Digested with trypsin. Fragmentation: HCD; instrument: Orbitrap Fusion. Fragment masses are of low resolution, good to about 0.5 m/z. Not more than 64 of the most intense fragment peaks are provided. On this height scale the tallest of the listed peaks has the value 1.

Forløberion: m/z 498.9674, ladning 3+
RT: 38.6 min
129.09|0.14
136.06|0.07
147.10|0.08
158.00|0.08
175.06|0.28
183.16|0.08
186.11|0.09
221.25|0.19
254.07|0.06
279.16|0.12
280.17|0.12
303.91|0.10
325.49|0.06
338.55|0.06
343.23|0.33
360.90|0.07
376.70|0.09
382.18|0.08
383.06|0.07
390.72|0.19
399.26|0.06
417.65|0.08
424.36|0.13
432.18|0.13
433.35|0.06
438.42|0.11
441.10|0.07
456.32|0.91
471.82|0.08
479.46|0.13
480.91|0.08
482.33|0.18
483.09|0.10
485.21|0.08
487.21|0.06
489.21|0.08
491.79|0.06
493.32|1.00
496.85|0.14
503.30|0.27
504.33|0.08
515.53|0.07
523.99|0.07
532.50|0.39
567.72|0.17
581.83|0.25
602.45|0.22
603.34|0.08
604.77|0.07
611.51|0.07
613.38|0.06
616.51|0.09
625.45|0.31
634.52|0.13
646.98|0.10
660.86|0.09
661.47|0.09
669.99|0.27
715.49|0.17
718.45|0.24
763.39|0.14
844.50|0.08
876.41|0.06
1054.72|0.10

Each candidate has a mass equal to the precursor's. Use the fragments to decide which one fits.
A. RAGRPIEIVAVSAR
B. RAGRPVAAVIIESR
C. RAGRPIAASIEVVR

Answer: A
b and y ion matches: 18 for A, 10 for B and 11 for C.

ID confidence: 0.99
Annotation:
a1 129.09
y1 175.06
b4^2+ 221.25
b7^2+ 390.72
y4 432.18
b8-H2O^2+ 438.42
y9^2+ 479.46
y5-H2O 485.21
precursor-H2O^3+ 493.32
b9^2+ 496.85
y5 503.30
y5 M+1 504.33
b10^2+ 532.50
b11^2+ 581.83
y6 602.45
y6 M+1 603.34
b12-H2O^2+ 616.51
b12^2+ 625.45
y12^2+ 634.52
b13^2+ or y13-H2O^2+ 660.86
y13^2+ 669.99
y7 715.49
y8 844.50
y10 1054.72